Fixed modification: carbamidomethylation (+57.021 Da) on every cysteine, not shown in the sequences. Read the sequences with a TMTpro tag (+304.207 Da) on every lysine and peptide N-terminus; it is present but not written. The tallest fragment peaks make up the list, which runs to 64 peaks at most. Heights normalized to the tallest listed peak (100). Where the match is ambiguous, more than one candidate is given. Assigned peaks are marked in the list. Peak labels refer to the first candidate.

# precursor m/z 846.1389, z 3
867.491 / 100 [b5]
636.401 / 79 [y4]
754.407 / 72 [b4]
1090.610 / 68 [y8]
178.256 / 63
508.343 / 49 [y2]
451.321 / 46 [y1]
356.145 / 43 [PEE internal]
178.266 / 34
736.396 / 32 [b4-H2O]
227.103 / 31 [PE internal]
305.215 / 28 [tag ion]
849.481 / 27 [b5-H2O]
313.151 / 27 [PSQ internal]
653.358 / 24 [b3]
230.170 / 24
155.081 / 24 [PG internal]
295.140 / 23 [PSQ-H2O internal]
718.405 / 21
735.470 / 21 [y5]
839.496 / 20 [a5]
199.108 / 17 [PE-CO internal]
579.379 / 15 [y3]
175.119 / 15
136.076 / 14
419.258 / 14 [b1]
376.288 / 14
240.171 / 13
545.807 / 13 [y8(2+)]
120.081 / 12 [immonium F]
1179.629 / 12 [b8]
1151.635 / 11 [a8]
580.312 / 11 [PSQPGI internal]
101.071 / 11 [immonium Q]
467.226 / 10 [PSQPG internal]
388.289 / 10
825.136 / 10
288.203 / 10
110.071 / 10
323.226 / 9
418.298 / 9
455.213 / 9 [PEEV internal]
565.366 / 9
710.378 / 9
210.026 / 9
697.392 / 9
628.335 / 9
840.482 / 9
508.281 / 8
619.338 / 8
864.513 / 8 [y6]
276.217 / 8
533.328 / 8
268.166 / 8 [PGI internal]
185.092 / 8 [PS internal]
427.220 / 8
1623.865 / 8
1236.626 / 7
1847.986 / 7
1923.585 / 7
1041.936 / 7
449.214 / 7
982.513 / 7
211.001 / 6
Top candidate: NSFTIPSQPGIPEEVGAGK
Posterior probability: 99%
Next best: none
Formula: C101[13C]14H184N24[15N]4O35
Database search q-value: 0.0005
Protein: Titin (Ttn, A2ASS6)
Measured neutral mass: 2535.395 Da

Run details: The sample was sourced from Mus musculus. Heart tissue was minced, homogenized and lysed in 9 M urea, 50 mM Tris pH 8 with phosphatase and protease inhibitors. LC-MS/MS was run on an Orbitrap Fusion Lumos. Sample conditions: material: heart. Proteins were subjected to digestion with trypsin. For these measurements the instrument was Orbitrap Fusion Lumos and fragmentation was done by HCD.